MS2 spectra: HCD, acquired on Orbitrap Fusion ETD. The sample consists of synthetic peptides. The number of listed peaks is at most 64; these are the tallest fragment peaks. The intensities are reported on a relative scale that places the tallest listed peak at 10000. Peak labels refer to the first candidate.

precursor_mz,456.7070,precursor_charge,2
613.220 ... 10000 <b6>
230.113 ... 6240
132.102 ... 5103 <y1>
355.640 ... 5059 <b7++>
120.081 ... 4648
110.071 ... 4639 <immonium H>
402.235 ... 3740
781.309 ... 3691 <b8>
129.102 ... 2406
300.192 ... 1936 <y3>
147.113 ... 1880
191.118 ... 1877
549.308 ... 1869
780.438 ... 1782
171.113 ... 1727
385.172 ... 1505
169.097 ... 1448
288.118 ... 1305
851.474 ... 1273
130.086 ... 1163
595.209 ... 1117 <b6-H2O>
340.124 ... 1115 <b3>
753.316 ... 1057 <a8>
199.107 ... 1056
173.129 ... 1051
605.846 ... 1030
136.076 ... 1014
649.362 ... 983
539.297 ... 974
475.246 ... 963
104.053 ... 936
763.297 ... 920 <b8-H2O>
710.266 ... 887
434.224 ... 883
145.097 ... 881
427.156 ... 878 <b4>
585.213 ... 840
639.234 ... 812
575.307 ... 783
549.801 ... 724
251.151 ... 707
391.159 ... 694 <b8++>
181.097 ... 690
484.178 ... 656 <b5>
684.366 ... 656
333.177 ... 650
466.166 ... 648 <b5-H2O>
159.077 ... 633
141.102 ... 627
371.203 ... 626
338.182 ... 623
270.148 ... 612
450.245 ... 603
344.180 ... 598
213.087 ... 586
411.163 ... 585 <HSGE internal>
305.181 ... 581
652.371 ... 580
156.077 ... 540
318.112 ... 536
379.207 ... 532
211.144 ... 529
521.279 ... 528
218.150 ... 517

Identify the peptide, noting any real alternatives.
DSHSGEPAL (prob. 99%)

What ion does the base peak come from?
The peak at m/z 613.220 is assigned to b6, which represents the first 6 residues (DSHSGE), charge 1+.